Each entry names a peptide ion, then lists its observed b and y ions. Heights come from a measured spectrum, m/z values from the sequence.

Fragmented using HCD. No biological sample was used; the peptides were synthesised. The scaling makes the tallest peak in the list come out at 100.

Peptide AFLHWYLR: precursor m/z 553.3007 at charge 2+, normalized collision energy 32
175.119   18 (y1),
219.113   42 (b2),
235.132   1 (b4++),
288.203   6 (y2),
332.197   3 (b3),
387.706   100 (y5++),
444.248   35 (y6++),
451.266   28 (y3),
469.256   12 (b4),
517.782   15 (y7++),
637.346   100 (y4),
655.335   5 (b5),
774.405   67 (y5),
818.398   4 (b6),
887.489   29 (y6),
931.482   2 (b7),
1034.557   2 (y7)

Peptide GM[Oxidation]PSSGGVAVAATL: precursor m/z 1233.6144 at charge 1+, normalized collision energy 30
205.064   28 (b2),
233.150   8 (y2),
302.117   5 (b3),
375.224   5 (y4),
389.149   10 (b4),
476.181   12 (b5),
533.202   10 (b6),
545.329   5 (y6),
590.224   22 (b7),
689.292   67 (b8),
760.329   100 (b9),
859.398   79 (b10),
930.435   48 (b11),
1001.472   32 (b12),
1029.557   60 (y12),
1102.520   9 (b13)

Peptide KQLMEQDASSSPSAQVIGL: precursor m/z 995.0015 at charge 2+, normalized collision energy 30
132.102   5 (y1),
189.123   17 (y2),
257.161   8 (b2),
302.207   31 (y3),
370.245   19 (b3),
401.276   11 (y4),
501.285   30 (b4),
516.245   6 (b9++),
529.334   7 (y5),
600.372   2 (y6),
603.277   8 (b11++),
630.328   27 (b5),
651.803   5 (b12++),
695.319   17 (b13++),
730.838   18 (b14++),
758.387   23 (b6),
784.456   23 (y8),
794.867   59 (b15++),
844.401   68 (b16++),
871.488   4 (y9),
873.413   33 (b7),
900.943   4 (b17++),
929.454   5 (b18++),
944.451   42 (b8),
1031.483   34 (b9),
1118.515   30 (b10),
1205.547   100 (b11),
1389.631   5 (b13),
1460.669   11 (b14)

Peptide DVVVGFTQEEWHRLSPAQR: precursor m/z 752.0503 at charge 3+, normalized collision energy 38
175.119   35 (y1),
215.103   100 (b2),
303.178   3 (y2),
314.171   33 (b3),
414.246   2 (y7++),
470.261   3 (b5),
471.267   15 (y4),
482.775   3 (y8++),
558.299   13 (y5),
575.815   19 (y9++),
640.336   17 (y10++),
671.383   15 (y6),
704.858   7 (y11++),
768.887   14 (y12++),
819.411   26 (y13++),
892.442   2 (b15++),
892.945   19 (y14++),
921.456   94 (y15++),
970.990   51 (y16++),
1020.524   16 (y17++)

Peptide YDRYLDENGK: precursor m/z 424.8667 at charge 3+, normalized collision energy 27
147.113   8 (y1),
204.134   9 (y2),
218.103   1 (b3++),
279.098   1 (b2),
281.627   1 (y5++),
299.635   2 (b4++),
318.177   12 (y3),
413.690   5 (b6++),
435.199   10 (b3),
447.220   15 (y4),
497.751   22 (y8++),
555.265   100 (y9++),
562.247   45 (y5),
598.262   14 (b4),
675.331   4 (y6),
711.346   4 (b5),
826.373   6 (b6),
955.416   2 (b7)

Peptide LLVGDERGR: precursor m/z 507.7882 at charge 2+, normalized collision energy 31
175.119   9 (y1),
227.175   89 (b2),
232.140   11 (y2),
259.146   100 (y4++),
316.659   4 (y5++),
326.244   7 (b3),
345.170   15 (y6++),
388.242   16 (y3),
394.704   68 (y7++),
451.246   58 (y8++),
498.292   9 (b5),
517.284   32 (y4),
627.335   2 (b6),
632.311   14 (y5),
689.333   31 (y6),
783.436   4 (b7),
788.401   40 (y7),
840.457   6 (b8),
901.485   5 (y8)

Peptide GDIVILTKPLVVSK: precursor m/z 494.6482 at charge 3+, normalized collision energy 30
147.113   14 (y1),
173.056   23 (b2),
234.145   31 (y2),
286.140   52 (b3),
321.713   8 (y6++),
333.213   15 (y3),
385.208   16 (b4),
385.760   8 (y7++),
432.282   9 (y4),
436.284   13 (y8++),
492.826   62 (y9++),
498.292   4 (b5),
545.366   2 (y5),
549.368   100 (y10++),
598.902   75 (y11++),
611.376   1 (b6),
642.419   88 (y6),
655.445   25 (y12++),
770.513   18 (y7),
871.561   46 (y8),
984.645   33 (y9),
1097.729   8 (y10)

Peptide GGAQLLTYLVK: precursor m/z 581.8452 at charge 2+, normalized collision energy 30
115.050   6 (b2),
147.113   52 (y1),
186.087   32 (b3),
246.181   22 (y2),
314.146   31 (b4),
359.265   14 (y3),
427.230   15 (b5),
522.329   17 (y4),
540.314   8 (b6),
623.376   63 (y5),
736.460   100 (y6),
849.544   75 (y7),
917.509   11 (b9),
977.603   11 (y8)

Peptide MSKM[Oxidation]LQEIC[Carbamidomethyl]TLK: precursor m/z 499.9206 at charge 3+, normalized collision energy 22
147.113   6 (y1),
219.080   4 (b2),
260.197   2 (y2),
304.151   1 (b5++),
361.245   1 (y3),
368.180   6 (b6++),
432.701   6 (b7++),
446.234   1 (y7++),
489.243   3 (b8++),
521.275   9 (y4),
607.294   2 (b5),
634.359   10 (y5),
640.341   20 (y10++),
683.857   100 (y11++),
735.353   1 (b6),
763.402   17 (y6),
864.395   2 (b7),
891.460   2 (y7)

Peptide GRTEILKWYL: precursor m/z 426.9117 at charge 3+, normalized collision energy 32
132.102   44 (y1),
214.130   7 (b2),
295.165   6 (y2),
315.178   12 (b3),
444.220   100 (b4),
481.245   4 (y3),
492.785   8 (b8++),
557.304   39 (b5),
574.317   11 (b9++),
609.340   16 (y4),
670.388   33 (b6),
722.424   8 (y5),
798.483   23 (b7)

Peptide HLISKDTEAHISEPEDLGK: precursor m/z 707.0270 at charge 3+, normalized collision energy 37
147.113   35 (y1),
204.134   49 (y2),
251.150   100 (b2),
317.218   28 (y3),
364.234   5 (b3),
432.245   7 (y4),
566.791   14 (b10++),
658.341   36 (y6),
874.415   22 (y8),
901.931   5 (b16++),
987.499   15 (y9),
995.516   19 (b9)

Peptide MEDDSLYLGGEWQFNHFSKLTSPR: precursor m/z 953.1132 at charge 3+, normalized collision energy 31
175.119   4 (y1),
261.090   25 (b2),
272.172   11 (y2),
359.204   10 (y3),
376.117   10 (b3),
460.251   11 (y4),
491.144   14 (b4),
536.799   2 (y9++),
573.336   14 (y5),
578.176   10 (b5),
593.820   2 (y10++),
667.354   6 (y11++),
691.260   8 (b6),
701.430   5 (y6),
731.383   5 (y12++),
788.462   16 (y7),
824.423   18 (y13++),
854.324   5 (b7),
888.944   6 (y14++),
917.455   25 (y15++),
935.531   16 (y8),
945.966   100 (y16++),
967.408   2 (b8),
1002.508   55 (y17++),
1072.590   10 (y9),
1084.040   60 (y18++),
1140.582   13 (y19++),
1184.098   10 (y20++),
1186.633   10 (y10),
1241.611   6 (y21++),
1299.125   12 (y22++),
1333.701   8 (y11),
1363.646   5 (y23++),
1461.760   6 (y12),
1647.839   3 (y13)